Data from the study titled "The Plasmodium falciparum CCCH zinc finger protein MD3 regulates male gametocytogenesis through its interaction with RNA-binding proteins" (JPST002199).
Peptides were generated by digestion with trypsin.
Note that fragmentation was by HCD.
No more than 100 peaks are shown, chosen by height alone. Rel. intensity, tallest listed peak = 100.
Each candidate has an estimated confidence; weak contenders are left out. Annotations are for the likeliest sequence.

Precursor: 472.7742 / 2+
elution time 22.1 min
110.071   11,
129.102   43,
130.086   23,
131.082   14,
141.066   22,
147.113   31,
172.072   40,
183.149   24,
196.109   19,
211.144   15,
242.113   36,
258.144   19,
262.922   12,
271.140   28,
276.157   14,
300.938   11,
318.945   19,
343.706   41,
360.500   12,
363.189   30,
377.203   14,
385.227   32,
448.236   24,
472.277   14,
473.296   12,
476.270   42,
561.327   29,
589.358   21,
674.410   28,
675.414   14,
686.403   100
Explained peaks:
y1	147.113
y2	276.157
y3	377.203
y4	448.236
y5	561.327
y6	674.410
b2	172.072
b3	271.140
y1-H2O	129.102
y1-NH3	130.086
y2-H2O	258.144
y6 13C	675.414
Peptide: NGVIIATEK [likely]; NGVILATEK [unlikely]